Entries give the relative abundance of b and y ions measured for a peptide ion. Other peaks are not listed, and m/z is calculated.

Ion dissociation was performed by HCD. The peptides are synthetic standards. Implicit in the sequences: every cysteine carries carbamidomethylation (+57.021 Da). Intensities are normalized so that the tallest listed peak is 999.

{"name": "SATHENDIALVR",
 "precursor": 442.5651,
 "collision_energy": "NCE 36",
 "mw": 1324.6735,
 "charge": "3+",
 "peaks": [[159.076,79,"b2"],[175.119,395,"y1"],[194.139,6,"y3^2+"],[229.658,4,"y4^2+"],[260.124,8,"b3"],[274.187,197,"y2"],[320.638,5,"b6^2+"],[378.151,19,"b7^2+"],[387.271,349,"y3"],[397.183,110,"b4"],[458.309,999,"y4"],[465.256,4,"y8^2+"],[526.226,118,"b5"],[533.786,17,"y9^2+"],[571.393,76,"y5"],[640.269,58,"b6"],[686.420,18,"y6"],[755.295,305,"b7"],[800.462,29,"y7"],[868.380,9,"b8"],[929.505,46,"y8"]]}

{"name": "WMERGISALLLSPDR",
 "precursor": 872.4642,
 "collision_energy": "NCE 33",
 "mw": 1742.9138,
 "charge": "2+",
 "peaks": [[175.119,999,"y1"],[318.127,66,"b2"],[387.199,188,"y3"],[474.231,186,"y4"],[603.271,108,"b4"],[649.383,378,"y12^2+"],[713.904,82,"y13^2+"],[813.483,74,"y7"],[971.552,234,"y9"],[1044.530,105,"b9"],[1141.658,334,"y11"],[1157.614,165,"b10"],[1270.698,89,"b11"],[1357.730,111,"b12"],[1569.809,279,"b14"]]}

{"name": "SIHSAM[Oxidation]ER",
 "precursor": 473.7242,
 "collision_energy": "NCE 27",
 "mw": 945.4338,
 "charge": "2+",
 "peaks": [[175.119,187,"y1"],[201.123,41,"b2"],[338.182,162,"b3"],[373.666,999,"y6^2+"],[522.234,57,"y4"],[609.266,359,"y5"],[746.325,198,"y6"]]}

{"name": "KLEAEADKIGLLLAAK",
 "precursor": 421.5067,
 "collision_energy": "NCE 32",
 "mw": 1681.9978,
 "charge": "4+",
 "peaks": [[147.113,793,"y1"],[201.639,87,"y4^2+"],[218.150,682,"y2"],[242.186,147,"b2"],[258.181,33,"y5^2+"],[289.187,999,"y3"],[371.229,159,"b3"],[402.271,827,"y4"],[442.266,262,"b4"],[463.823,29,"y9^2+"],[515.355,153,"y5"],[521.337,28,"y10^2+"],[528.290,155,"b10^2+"],[556.856,26,"y11^2+"],[584.832,72,"b11^2+"],[642.346,106,"b6"],[685.461,182,"y7"],[757.373,207,"b7"],[798.545,97,"y8"],[885.468,56,"b8"],[998.552,48,"b9"],[1055.573,33,"b10"]]}

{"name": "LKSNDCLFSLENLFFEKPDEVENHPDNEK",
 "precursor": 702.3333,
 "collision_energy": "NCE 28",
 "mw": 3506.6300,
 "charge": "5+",
 "peaks": [[147.113,359,"y1"],[359.663,105,"b6^2+"],[390.198,197,"y3"],[427.194,166,"y7^2+"],[533.255,108,"b9^2+"],[558.288,344,"b5"],[602.278,929,"y5"],[609.611,159,"y15^3+"],[654.319,98,"b11^2+"],[658.634,465,"y16^3+"],[711.810,832,"y12^2+"],[718.319,651,"b6"],[728.366,108,"b18^3+"],[734.343,323,"y18^3+"],[767.882,165,"b13^2+"],[775.858,412,"y13^2+"],[777.357,433,"y19^3+"],[815.052,436,"y20^3+"],[831.403,999,"b7"],[841.416,105,"b14^2+"],[853.380,162,"y7"],[913.913,776,"y15^2+"],[978.471,331,"b8"],[979.472,222,"b16^2+"],[987.447,826,"y16^2+"],[1043.990,230,"y17^2+"],[1065.503,335,"b9"],[1101.011,320,"y18^2+"]]}

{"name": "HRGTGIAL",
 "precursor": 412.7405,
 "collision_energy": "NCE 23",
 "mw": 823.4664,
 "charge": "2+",
 "peaks": [[132.102,215,"y1"],[203.139,334,"y2"],[255.133,21,"b5^2+"],[294.167,24,"b2"],[311.675,347,"b6^2+"],[316.223,3,"y3"],[347.193,999,"b7^2+"],[351.189,3,"b3"],[452.236,13,"b4"],[509.258,75,"b5"],[531.314,6,"y6"],[622.342,578,"b6"],[687.415,19,"y7"],[693.379,372,"b7"]]}